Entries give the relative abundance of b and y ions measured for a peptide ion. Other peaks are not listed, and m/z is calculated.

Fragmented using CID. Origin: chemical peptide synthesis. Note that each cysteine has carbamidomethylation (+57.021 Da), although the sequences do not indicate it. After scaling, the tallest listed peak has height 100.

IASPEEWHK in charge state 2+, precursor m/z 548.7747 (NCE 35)
983.458=5 (y8), 950.437=11 (b8), 912.421=32 (y7), 825.389=44 (y6), 813.378=2 (b7), 728.336=3 (y5), 627.298=3 (b6), 599.294=3 (y4)
498.256=2 (b5), 492.233=16 (y8²⁺), 475.722=1 (b8²⁺), 470.251=6 (y3), 456.714=100 (y7²⁺), 413.198=18 (y6²⁺), 369.213=1 (b4), 300.150=1 (y4²⁺)
284.172=2 (y2), 272.160=11 (b3), 185.128=7 (b2)

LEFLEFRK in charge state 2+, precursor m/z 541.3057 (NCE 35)
968.520=3 (y7), 935.499=8 (b7), 839.477=61 (y6), 779.397=1 (b6), 692.409=30 (y5), 632.329=3 (b5), 579.325=39 (y4), 503.286=3 (b4)
484.764=21 (y7²⁺), 468.253=1 (b7²⁺), 450.282=25 (y3), 420.242=100 (y6²⁺), 390.202=20 (b3), 346.708=2 (y5²⁺), 303.214=3 (y2), 290.166=1 (y4²⁺)
243.134=28 (b2)

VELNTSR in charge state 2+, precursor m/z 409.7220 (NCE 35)
719.368=7 (y6), 644.325=1 (b6), 590.326=100 (y5), 557.293=1 (b5), 477.242=21 (y4), 456.245=2 (b4), 363.199=5 (y3), 360.188=1 (y6²⁺)
342.202=8 (b3), 295.666=2 (y5²⁺), 262.151=2 (y2), 239.124=1 (y4²⁺), 229.118=50 (b2), 175.119=1 (y1)

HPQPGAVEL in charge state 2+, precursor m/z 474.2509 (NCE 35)
816.400=77 (b8), 810.436=1 (y8), 713.383=10 (y7), 687.357=84 (b7), 588.289=31 (b6), 585.324=24 (y6), 517.252=2 (b5), 488.271=1 (y5)
460.230=1 (b4), 431.250=2 (y4), 408.704=100 (b8²⁺), 363.178=21 (b3), 360.213=15 (y3), 344.182=21 (b7²⁺), 294.648=1 (b6²⁺), 261.145=24 (y2)
259.130=1 (b5²⁺), 235.119=14 (b2)

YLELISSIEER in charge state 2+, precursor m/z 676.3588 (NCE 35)
1188.647=1 (y10), 1177.599=2 (b10), 1075.563=31 (y9), 1048.556=3 (b9), 946.520=25 (y8), 919.513=3 (b8), 833.436=48 (y7), 806.429=3 (b7)
720.352=100 (y6), 719.397=10 (b6), 633.320=45 (y5), 632.365=41 (b5), 594.827=1 (y10²⁺), 546.288=12 (y4), 538.285=2 (y9²⁺), 519.281=33 (b4)
473.764=1 (y8²⁺), 433.204=15 (y3), 417.222=1 (y7²⁺), 406.197=19 (b3), 360.680=1 (y6²⁺), 304.162=6 (y2), 277.155=15 (b2)

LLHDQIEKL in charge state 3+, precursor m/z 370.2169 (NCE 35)
882.468=1 (y7), 849.446=2 (b7), 745.409=1 (y6), 720.404=1 (b6), 630.382=2 (y5), 607.320=12 (b5), 502.324=12 (y4), 498.280=100 (y8²⁺)
479.261=10 (b4), 441.738=19 (y7²⁺), 425.227=1 (b7²⁺), 389.239=22 (y3), 364.234=15 (b3), 360.706=22 (b6²⁺), 315.695=4 (y5²⁺), 304.164=8 (b5²⁺)
260.197=5 (y2), 251.665=7 (y4²⁺), 240.134=24 (b4²⁺), 227.175=3 (b2), 195.123=1 (y3²⁺), 182.621=1 (b3²⁺), 132.102=3 (y1)

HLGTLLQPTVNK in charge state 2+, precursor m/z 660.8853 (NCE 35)
1183.704=13 (y11), 1174.658=6 (b11), 1070.620=100 (y10), 1060.615=17 (b10), 1013.599=8 (y9), 961.547=4 (b9), 912.551=13 (y8), 860.499=2 (b8)
799.467=20 (y7), 763.446=43 (b7), 686.383=6 (y6), 635.388=18 (b6), 592.356=4 (y11²⁺), 558.325=46 (y5), 522.303=13 (b5), 507.303=1 (y9²⁺)
481.277=1 (b9²⁺), 461.272=2 (y4), 456.779=1 (y8²⁺), 409.219=4 (b4), 400.237=1 (y7²⁺), 382.227=1 (b7²⁺), 360.224=2 (y3), 318.197=1 (b6²⁺)
308.172=2 (b3), 261.156=8 (y2), 251.150=37 (b2)

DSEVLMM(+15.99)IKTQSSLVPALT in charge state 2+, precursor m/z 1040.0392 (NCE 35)
1846.929=1 (b17), 1747.970=1 (y16), 1678.839=100 (b15), 1648.901=1 (y15), 1579.771=17 (b14), 1535.817=1 (y14), 1466.687=5 (b13), 1404.777=1 (y13)
1379.655=4 (b12), 1292.622=5 (b11), 1257.741=1 (y12), 1164.564=2 (b10), 1144.657=8 (y11), 1063.516=1 (b9), 1016.562=3 (y10), 982.526=21 (y18²⁺)
939.010=1 (y17²⁺), 935.421=12 (b8), 923.968=6 (b17²⁺), 915.515=3 (y9), 888.450=3 (b16²⁺), 874.488=2 (y16²⁺), 839.923=24 (b15²⁺), 822.337=5 (b7)
790.389=6 (b14²⁺), 787.456=3 (y8), 768.412=1 (y14²⁺), 700.424=2 (y7), 690.331=1 (b12²⁺), 675.302=1 (b6), 646.815=1 (b11²⁺), 629.374=1 (y12²⁺)
613.392=3 (y6), 544.261=1 (b5), 532.262=1 (b9²⁺), 500.308=16 (y5), 431.177=1 (b4), 401.239=56 (y4), 332.109=1 (b3), 304.187=1 (y3)

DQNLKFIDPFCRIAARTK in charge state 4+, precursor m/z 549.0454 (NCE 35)
1039.570=1 (y17²⁺), 975.552=5 (y8), 975.541=5 (y16²⁺), 974.494=8 (b8), 895.456=1 (b15²⁺), 859.467=3 (b7), 824.419=1 (b13²⁺), 815.521=1 (y7)
797.930=5 (y13²⁺), 746.383=11 (b6), 693.382=1 (y17³⁺), 689.827=1 (b11²⁺), 667.854=51 (y11²⁺), 659.420=1 (y6), 650.696=1 (y16³⁺), 612.682=13 (y15³⁺)
610.340=100 (y10²⁺), 609.811=1 (b10²⁺), 599.315=2 (b5), 597.307=1 (b15³⁺), 574.987=11 (y14³⁺), 573.628=1 (b14³⁺), 561.814=7 (y9²⁺), 536.277=6 (b9²⁺)
532.289=8 (y13³⁺), 512.254=2 (b12³⁺), 488.279=20 (y8²⁺), 487.751=20 (b8²⁺), 483.266=4 (y12³⁺), 475.299=1 (y4), 471.220=7 (b4), 445.571=15 (y11³⁺)
430.237=3 (b7²⁺), 407.229=73 (y10³⁺), 404.262=1 (y3), 373.695=2 (b6²⁺), 358.136=2 (b3), 330.214=1 (y6²⁺), 300.161=1 (b5²⁺), 273.672=1 (y5²⁺)
248.160=1 (y2), 244.093=6 (b2), 238.153=1 (y4²⁺), 182.783=1 (y5³⁺), 159.104=1 (y4³⁺)

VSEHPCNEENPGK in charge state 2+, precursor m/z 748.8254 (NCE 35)
1350.538=3 (b12), 1310.543=1 (y11), 1293.516=1 (b11), 1196.464=43 (b10), 1181.500=2 (y10), 1082.421=13 (b9), 1044.442=100 (y9), 953.378=9 (b8)
947.389=5 (y8), 824.336=3 (b7), 787.358=3 (y7), 710.293=4 (b6), 699.291=9 (y12²⁺), 675.773=1 (b12²⁺), 673.315=6 (y6), 655.775=7 (y11²⁺)
647.262=7 (b11²⁺), 598.735=2 (b10²⁺), 591.254=13 (y10²⁺), 550.262=2 (b5), 544.273=7 (y5), 541.714=2 (b9²⁺), 522.724=3 (y9²⁺), 453.209=24 (b4)
415.230=9 (y4), 412.671=1 (b7²⁺), 337.161=1 (y6²⁺), 301.187=25 (y3)

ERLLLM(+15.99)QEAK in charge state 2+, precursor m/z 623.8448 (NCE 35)
1117.640=1 (y9), 1100.577=39 (b9), 1029.540=67 (b8), 961.539=14 (y8), 900.497=15 (b7), 848.455=7 (y7), 772.439=21 (b6), 735.371=14 (y6)
625.403=2 (b5), 559.324=100 (y9²⁺), 550.792=10 (b9²⁺), 515.273=7 (b8²⁺), 512.319=19 (b4), 481.273=1 (y8²⁺), 475.251=11 (y4), 450.752=4 (b7²⁺)
424.731=1 (y7²⁺), 399.235=4 (b3), 386.723=2 (b6²⁺), 368.189=1 (y6²⁺), 347.193=5 (y3), 313.205=1 (b5²⁺), 286.151=8 (b2), 218.150=32 (y2)

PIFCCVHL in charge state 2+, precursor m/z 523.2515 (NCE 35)
948.443=7 (y7), 914.401=1 (b7), 835.359=100 (y6), 777.342=8 (b6), 688.291=18 (y5), 678.274=2 (b5), 528.260=1 (y4), 518.243=1 (b4)
474.725=1 (y7²⁺), 457.704=37 (b7²⁺), 418.183=4 (y6²⁺), 368.229=2 (y3), 358.213=6 (b3), 344.649=1 (y5²⁺), 269.161=7 (y2), 211.144=18 (b2)

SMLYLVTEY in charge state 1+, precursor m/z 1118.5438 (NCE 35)
937.470=100 (b8), 900.471=3 (y7), 808.427=24 (b7), 787.387=5 (y6), 707.380=82 (b6), 624.324=9 (y5), 608.311=20 (b5), 511.240=2 (y4)
495.227=5 (b4), 412.171=1 (y3), 332.164=1 (b3), 311.124=1 (y2)

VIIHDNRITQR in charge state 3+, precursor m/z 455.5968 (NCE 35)
902.480=1 (y7), 848.474=1 (b7), 787.453=1 (y6), 692.373=1 (b6), 633.357=6 (y10²⁺), 595.836=1 (b10²⁺), 578.330=14 (b5), 576.815=100 (y9²⁺)
520.273=18 (y8²⁺), 517.309=1 (y4), 481.283=1 (b8²⁺), 463.303=1 (b4), 451.744=1 (y7²⁺), 424.741=1 (b7²⁺), 404.225=1 (y3), 394.230=38 (y6²⁺)
337.209=1 (y5²⁺), 326.244=1 (b3), 303.178=1 (y2), 259.158=1 (y4²⁺), 232.155=1 (b4²⁺), 213.160=6 (b2), 202.616=1 (y3²⁺), 175.119=1 (y1)